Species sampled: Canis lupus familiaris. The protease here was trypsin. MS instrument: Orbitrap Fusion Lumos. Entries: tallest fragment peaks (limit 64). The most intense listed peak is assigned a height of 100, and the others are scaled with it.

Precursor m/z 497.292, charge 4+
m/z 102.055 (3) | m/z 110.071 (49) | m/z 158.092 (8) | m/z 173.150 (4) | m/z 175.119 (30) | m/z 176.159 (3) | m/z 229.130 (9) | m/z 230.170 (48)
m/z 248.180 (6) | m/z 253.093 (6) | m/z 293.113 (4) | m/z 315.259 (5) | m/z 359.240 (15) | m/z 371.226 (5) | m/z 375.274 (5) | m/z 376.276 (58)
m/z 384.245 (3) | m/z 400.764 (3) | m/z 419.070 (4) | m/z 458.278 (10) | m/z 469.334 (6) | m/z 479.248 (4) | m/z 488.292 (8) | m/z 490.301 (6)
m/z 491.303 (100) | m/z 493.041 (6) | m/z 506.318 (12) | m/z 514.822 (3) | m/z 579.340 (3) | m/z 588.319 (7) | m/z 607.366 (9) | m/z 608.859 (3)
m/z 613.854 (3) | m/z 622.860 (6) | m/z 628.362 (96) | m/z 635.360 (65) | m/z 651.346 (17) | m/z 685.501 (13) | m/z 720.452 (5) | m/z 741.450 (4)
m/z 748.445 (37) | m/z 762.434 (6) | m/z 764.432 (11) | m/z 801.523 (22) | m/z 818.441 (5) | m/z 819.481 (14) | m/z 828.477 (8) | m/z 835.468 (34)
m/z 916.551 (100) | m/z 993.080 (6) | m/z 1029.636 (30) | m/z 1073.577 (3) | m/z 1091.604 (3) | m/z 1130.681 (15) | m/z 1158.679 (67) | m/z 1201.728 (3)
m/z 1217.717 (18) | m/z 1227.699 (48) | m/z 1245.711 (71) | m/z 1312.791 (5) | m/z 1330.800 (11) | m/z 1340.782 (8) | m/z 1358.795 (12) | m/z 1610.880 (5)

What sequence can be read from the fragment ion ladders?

The uncharged mass of the precursor at m/z 497.292 (4+) is 1985.139 Da.

From a start of water plus a proton (19.018), the y ions read from the C-terminal end:
y1 376.276: +357.258 = K(+229.16)
y2 491.303: +115.027 = D
y3 628.362: +137.059 = H
y4 741.450: +113.088 = L/I
y5 828.477: +87.027 = S
Gap between the last y ion and the whole peptide (MH+): 1157.67 = a stretch that the mass alone does not identify

The b ladder begins at 1.007 (a proton) and is read from the N-terminus:
b? 801.523: +800.516 = a stretch that the mass alone does not identify
b? 916.551: +115.028 = D
b? 1029.636: +113.085 = L/I
b? 1158.679: +129.043 = E
b? 1245.711: +87.032 = S
b? 1358.795: +113.084 = L/I
b? 1610.880: +252.085 = perhaps D + H (order unknown)
Beyond the last b ion, up to the whole peptide (MH+, less water): 357.26 = K(+229.16)

These steps get as far as <800.516>DLESLHDK[+229.1629], leaving the gaps open. L stands for leucine or isoleucine, which have the same mass.

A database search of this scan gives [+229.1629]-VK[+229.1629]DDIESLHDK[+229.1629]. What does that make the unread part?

800.516 Da is [+229.1629]-VK[+229.1629]D, whose residues add up to 800.516.
Its calculated mass is 1985.140 Da, and the precursor gives 1985.139.

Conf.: secure
What each peak is: 102.06 = imm. E; 110.07 = imm. H; 230.17 = cleaved tag; 253.09 = int. HD; 371.23 = y4^2; 376.28 = y1; 491.30 = y2; 506.32 = b5-18^2; 588.32 = int. K[+229.1629]DD; 628.36 = y3; 741.45 = y4; 801.52 = b3; 828.48 = y5; 916.55 = b4; 1029.64 = b5; 1130.68 = a6; 1158.68 = b6; 1217.72 = a7; 1227.70 = b7-18; 1245.71 = b7; 1330.80 = a8; 1340.78 = b8-18; 1358.80 = b8; 1610.88 = b10